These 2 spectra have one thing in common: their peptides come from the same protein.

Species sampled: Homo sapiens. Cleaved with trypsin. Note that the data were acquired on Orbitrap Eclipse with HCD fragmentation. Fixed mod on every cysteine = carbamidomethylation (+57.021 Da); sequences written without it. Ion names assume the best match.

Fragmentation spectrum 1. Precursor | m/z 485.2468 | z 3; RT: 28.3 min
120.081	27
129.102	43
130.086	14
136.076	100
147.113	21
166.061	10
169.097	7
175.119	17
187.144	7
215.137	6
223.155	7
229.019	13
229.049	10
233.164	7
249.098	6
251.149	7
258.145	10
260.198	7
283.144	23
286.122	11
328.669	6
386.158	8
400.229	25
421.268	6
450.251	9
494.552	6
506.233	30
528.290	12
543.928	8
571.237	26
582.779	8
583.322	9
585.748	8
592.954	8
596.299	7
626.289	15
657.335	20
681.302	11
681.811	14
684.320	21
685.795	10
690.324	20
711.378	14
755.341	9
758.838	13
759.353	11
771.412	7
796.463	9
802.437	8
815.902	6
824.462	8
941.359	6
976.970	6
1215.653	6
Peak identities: 175.119 (y1+ +R), 400.229 (y3+ +PQ), 528.290 (y4+ +Q), 657.335 (y5+ +E), 249.098 (b2+ +[-17.0265]-QH), 386.158 (b3+ +H), 571.237 (b5+ +GQ), 286.122 (b5++), 684.320 (b6+ +L)
Possible peptides:
  [-17.0265]-QHHGQLLEQPQR: 99%

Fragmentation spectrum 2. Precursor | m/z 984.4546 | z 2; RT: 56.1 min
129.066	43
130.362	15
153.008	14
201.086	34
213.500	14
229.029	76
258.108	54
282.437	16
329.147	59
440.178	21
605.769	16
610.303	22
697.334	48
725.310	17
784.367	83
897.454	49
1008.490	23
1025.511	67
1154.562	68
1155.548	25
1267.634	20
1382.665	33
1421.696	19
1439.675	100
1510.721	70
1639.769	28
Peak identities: 610.303 (y6+), 697.334 (y7+ +S), 784.367 (y8+ +S), 897.454 (y9+ +L), 1025.511 (y10+ +Q), 1154.562 (y11+ +E), 1267.634 (y12+ +L), 1382.665 (y13+ +D), 1439.675 (y14+ +G), 1510.721 (y15+ +A), 1639.769 (y16+ +E), 129.066 (b2+ +GA), 258.108 (b3+ +E), 329.147 (b4+ +A), 1008.490 (y10-NH3+), 440.178 (b5-H2O+), 201.086 (int(AE))
Possible peptides:
  GAEAEAGDLEQLSSSSTSTK: 99%

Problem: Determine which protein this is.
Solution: IQ motif and SEC7 domain-containing protein 3 (IQSEC3, Q9UPP2).

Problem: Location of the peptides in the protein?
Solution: QHHGQLLEQPQR (115-126), GAEAEAGDLEQLSSSSTSTK (586-605).

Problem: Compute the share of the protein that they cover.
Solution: The peptides include 32 of the 1182 residues of the protein (3%).